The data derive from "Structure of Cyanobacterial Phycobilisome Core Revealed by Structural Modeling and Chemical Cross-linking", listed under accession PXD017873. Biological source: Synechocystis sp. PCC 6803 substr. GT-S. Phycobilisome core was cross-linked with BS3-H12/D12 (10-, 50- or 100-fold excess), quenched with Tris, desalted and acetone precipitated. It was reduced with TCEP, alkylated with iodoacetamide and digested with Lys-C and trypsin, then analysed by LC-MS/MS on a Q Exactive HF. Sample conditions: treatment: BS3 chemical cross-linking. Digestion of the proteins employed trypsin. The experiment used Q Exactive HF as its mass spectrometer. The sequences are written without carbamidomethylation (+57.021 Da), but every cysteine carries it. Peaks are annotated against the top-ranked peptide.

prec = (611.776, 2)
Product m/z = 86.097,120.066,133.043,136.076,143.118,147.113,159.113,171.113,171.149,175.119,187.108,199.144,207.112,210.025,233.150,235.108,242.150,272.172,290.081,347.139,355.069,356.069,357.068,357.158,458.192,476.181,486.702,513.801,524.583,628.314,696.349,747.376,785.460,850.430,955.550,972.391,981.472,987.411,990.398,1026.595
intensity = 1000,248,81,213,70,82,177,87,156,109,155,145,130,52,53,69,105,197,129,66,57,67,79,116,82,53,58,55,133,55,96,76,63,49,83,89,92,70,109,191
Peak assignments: 120.066 y1 +T; 233.150 y2 +I; 747.376 y7; 187.108 b2 +SV; 347.139 b3 +C; 476.181 b4 +E; 990.398 b9; 972.391 b9-H2O; 159.113 a2; 143.118 GI-CO internal; 171.113 GI internal; 290.081 CE internal; 357.158 PMQ internal; 628.314 PMQTGI internal; 86.097 immonium L/I; 133.043 immonium C(cam)
Likeliest peptide: SVCEPMQTGIT (prob. 0.99)
Chemical formula: C49H83N13O19S2; Calculated mass: 1221.5370 Da; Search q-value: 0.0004; From protein: ATP synthase subunit alpha (atpA, P27179); Taxon: Synechocystis sp.; Measured neutral mass: 1221.537 Da; Peptide ends: one end was not made by the enzyme